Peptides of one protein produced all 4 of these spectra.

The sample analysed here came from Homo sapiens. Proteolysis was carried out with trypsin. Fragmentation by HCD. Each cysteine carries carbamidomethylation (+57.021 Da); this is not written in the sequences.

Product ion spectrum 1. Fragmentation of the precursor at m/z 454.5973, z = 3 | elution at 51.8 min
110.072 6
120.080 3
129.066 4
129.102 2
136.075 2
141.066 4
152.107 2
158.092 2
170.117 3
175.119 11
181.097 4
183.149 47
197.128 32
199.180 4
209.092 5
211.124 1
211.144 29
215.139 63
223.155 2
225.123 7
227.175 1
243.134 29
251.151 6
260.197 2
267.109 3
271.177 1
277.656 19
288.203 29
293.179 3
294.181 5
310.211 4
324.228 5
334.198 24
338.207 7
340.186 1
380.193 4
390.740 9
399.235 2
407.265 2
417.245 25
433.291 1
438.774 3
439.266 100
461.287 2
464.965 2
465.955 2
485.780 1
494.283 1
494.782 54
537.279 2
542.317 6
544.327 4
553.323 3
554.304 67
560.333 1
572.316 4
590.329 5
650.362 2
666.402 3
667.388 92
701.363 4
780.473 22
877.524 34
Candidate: ELLEPILHQ[Deamidated]LR (99%)
Fragment matches: 439.266 = y7 2+ | 667.388 = y5 | 554.304 = y4 | 215.139 = a2 | 494.782 = y8-H2O 2+ | 183.149 = int. PI-CO | 877.524 = y7 | 288.203 = y2 | 243.134 = b2 | 211.144 = int. PI | 417.245 = y3 | 334.198 = y5 2+ | 780.473 = y6 | 277.656 = y4 2+ | 175.119 = y1 | 390.740 = y6 2+ | 338.207 = b3-H2O | 225.123 = b2-H2O | 110.072 = imm(H) | 251.151 = int. LH | 324.228 = int. PIL | 590.329 = int. PILHQ[Deamidated] | 199.180 = int. LL-CO | 380.193 = int. LHQ[Deamidated] | 267.109 = int. HQ[Deamidated] | 650.362 = y5-NH3 | 399.235 = y3-H2O | 158.092 = y1-NH3 | 461.287 = int. PILH | 223.155 = int. LH-CO | 537.279 = y4-NH3 | 340.186 = int. LEP | 560.333 = y9 2+ | 227.175 = int. LL | 271.177 = y2-NH3

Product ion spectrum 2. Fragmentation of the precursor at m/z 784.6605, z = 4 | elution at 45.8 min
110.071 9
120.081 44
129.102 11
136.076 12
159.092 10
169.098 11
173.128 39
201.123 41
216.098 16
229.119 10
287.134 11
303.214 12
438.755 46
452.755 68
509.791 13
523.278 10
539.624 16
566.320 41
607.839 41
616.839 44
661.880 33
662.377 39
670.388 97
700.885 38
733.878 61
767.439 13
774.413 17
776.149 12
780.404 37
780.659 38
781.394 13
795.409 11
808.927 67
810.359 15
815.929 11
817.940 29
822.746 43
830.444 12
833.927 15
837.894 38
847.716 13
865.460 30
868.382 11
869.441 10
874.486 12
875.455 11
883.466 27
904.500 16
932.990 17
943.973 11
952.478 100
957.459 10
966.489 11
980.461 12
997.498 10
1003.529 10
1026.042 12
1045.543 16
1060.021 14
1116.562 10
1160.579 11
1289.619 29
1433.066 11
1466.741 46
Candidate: ALLRSEPHLNTPAFSLVEDTNGNQVERK (99%)
Fragment matches: 952.478 = y17 2+ | 670.388 = b6 | 452.755 = b8 2+ | 808.927 = b15-H2O 2+ | 120.081 = imm(F) | 616.839 = b11 2+ | 822.746 = y22 3+ | 566.320 = b10 2+ | 607.839 = b11-H2O 2+ | 201.123 = int. SL | 173.128 = int. SL-CO | 780.659 = parent-NH3 4+ 13C | 700.885 = b13 2+ | 780.404 = parent-NH3 4+ | 865.460 = b16-H2O 2+ | 1289.619 = y11 | 817.940 = b15 2+ | 774.413 = b14 2+ | 216.098 = int. NT | 904.500 = b8 | 1045.543 = y9 | 1060.021 = y19 2+ | 767.439 = b7 | 830.444 = y7 | 874.486 = b16 2+ | 303.214 = y2 | 169.098 = int. PA | 943.973 = y17-NH3 2+ | 129.102 = y1-H2O | 1160.579 = y10 | 229.119 = int. VE | 1116.562 = y20 2+ | 523.278 = y9 2+ | 110.071 = imm(H)

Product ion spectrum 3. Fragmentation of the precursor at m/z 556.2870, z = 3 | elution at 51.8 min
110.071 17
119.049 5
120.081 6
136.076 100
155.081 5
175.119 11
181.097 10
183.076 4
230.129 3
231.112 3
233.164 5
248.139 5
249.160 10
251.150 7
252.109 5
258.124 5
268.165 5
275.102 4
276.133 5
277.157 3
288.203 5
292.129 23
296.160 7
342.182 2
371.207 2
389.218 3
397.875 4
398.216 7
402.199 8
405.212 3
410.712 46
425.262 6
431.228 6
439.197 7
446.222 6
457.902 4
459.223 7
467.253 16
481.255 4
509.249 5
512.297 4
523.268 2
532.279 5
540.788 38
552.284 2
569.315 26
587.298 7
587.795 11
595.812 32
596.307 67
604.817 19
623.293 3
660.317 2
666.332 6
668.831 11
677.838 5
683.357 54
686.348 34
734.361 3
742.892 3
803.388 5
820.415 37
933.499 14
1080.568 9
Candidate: [Gln->pyro-Glu]-QALYQFLHNGSHLR (99%)
Fragment matches: 136.076 = imm(Y) | 596.307 = y10-NH3 2+ | 683.357 = y6 | 410.712 = y7 2+ | 540.788 = y9 2+ | 820.415 = y7 | 686.348 = y11 2+ | 595.812 = y10-H2O 2+ | 569.315 = y5 | 292.129 = int. YQ | 604.817 = y10 2+ | 110.071 = imm(H) | 467.253 = y8 2+ | 933.499 = y8 | 175.119 = y1 | 249.160 = int. LY-CO | 1080.568 = y9 | 402.199 = y7-NH3 2+ | 398.216 = int. FLH | 296.160 = b3 | 439.197 = int. YQF | 459.223 = b4 | 251.150 = int. LH | 666.332 = y6-NH3 | 431.228 = a4 | 425.262 = y3 | 120.081 = imm(F) | 276.133 = int. QF | 288.203 = y2 | 268.165 = a3 | 803.388 = y7-NH3 | 252.109 = int. HN | 677.838 = y11-NH3 2+ | 532.279 = y9-NH3 2+ | 248.139 = y4-NH3 2+ | 155.081 = a2 | 512.297 = y4 | 457.902 = y11 3+ | 183.076 = b2 | 389.218 = int. QFL | 742.892 = y12 2+ | 277.157 = int. LY | 405.212 = int. LYQ | 342.182 = y6 2+ | 552.284 = y5-NH3

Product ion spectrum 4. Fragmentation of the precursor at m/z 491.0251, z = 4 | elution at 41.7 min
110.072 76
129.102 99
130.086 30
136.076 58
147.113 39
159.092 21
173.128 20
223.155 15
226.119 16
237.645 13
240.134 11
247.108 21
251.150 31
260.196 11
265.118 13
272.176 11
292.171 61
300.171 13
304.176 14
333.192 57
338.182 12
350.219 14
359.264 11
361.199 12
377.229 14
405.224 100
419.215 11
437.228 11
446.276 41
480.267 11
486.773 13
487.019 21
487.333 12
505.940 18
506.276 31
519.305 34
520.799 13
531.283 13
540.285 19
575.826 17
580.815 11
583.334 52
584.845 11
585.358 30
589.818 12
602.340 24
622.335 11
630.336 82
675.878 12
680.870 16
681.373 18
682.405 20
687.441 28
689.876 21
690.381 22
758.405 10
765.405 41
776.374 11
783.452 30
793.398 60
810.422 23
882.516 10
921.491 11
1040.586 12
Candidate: RFTPQYKGTVTVHLWK (99%)
Fragment matches: 405.224 = b3 | 129.102 = y1-H2O | 630.336 = b5 | 110.072 = imm(H) | 292.171 = y4 2+ | 793.398 = b6 | 136.076 = imm(Y) | 333.192 = y2 | 583.334 = y4 | 446.276 = y3 | 765.405 = a6 | 147.113 = y1 | 251.150 = int. HL | 506.276 = b13 3+ 13C | 130.086 = y1-NH3 | 783.452 = y6 | 602.340 = a5 | 690.381 = b12 2+ 13C | 487.019 = parent-NH3 4+ 13C | 689.876 = b12 2+ | 159.092 = imm(W) | 682.405 = y5 | 540.285 = b9 2+ | 681.373 = b12-H2O 2+ 13C | 505.940 = b13 3+ | 680.870 = b12-H2O 2+ | 226.119 = int. PQ | 223.155 = int. HL-CO | 377.229 = a3 | 304.176 = b2 | 350.219 = int. VHL | 486.773 = parent-NH3 4+ | 300.171 = int. LW | 520.799 = y9 2+ | 531.283 = b9-H2O 2+ | 1040.586 = y9 | 338.182 = int. TVH | 589.818 = b10 2+ | 921.491 = b7 | 437.228 = int. HLW | 580.815 = b10-H2O 2+ | 272.176 = int. LW-CO | 584.845 = y10 2+ | 776.374 = b6-NH3 | 758.405 = b13 2+ | 882.516 = y7

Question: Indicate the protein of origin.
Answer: Inositol hexakisphosphate kinase 3 (IP6K3, Q96PC2).

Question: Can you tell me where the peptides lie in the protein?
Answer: RFTPQYKGTVTVHLWK (60-75), ALLRSEPHLNTPAFSLVEDTNGNQVERK (142-169), QALYQFLHNGSHLR (282-295), ELLEPILHQLR (297-307).

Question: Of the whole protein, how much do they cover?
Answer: 69 of 410 amino acid residues (17%).